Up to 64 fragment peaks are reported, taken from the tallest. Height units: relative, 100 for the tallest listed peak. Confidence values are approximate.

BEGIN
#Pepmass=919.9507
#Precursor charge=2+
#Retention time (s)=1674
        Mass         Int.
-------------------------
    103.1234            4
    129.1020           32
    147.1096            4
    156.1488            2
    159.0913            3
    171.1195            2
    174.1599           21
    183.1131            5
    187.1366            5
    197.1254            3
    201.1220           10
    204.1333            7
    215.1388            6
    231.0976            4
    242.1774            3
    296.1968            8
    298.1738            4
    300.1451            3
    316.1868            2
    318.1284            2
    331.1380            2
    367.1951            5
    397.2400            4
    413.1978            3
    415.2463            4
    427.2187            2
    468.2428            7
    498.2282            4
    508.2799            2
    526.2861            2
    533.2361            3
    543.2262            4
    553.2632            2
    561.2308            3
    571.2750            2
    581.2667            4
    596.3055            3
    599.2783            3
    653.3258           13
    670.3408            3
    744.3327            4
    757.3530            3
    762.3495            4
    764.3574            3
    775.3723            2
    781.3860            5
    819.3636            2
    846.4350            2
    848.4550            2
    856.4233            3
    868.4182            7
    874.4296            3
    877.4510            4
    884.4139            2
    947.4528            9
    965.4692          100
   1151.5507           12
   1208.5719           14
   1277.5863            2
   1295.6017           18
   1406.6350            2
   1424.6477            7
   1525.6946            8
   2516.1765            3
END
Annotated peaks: y2 +GK at 204.13, y3 +Y at 367.20, y4 +T at 468.24, y5 +Q at 596.31, y6 +G at 653.33, y7 +Q at 781.39, y8 +S at 868.42, y9 +P at 965.47, y10 +W at 1151.55, y11 +G at 1208.57, y12 +S at 1295.60, y13 +E at 1424.65, y14 +T at 1525.69, b2 +VT at 201.12, b8 at 874.43, y1-H2O at 129.10, y7-NH3 at 764.36, y9-H2O at 947.45, y12-H2O at 1277.59, y13-H2O at 1406.64, b2-H2O at 183.11, b3-H2O at 296.20, b4-H2O at 397.24, b5-H2O at 526.29, b7-H2O at 670.34, b8-H2O at 856.42, a8 at 846.44, int(TI) at 215.14, int(TE) at 231.10, int(TIT-H2O) at 298.17, int(TIT) at 316.19, int(TES) at 318.13, int(SGW) at 331.14, int(PSQGQ) at 498.23, int(PSQGQT) at 599.28, imm W at 159.09
Top hit: VTITESGWPSQGQTYGK - 99%
Elemental formula: C81H123N21O28; Calculated monoisotopic mass: 1837.8846 Da; Bonds covered: 14 of 16; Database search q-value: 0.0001; Neutral mass: 1837.887 Da

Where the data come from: The sample was digested using trypsin.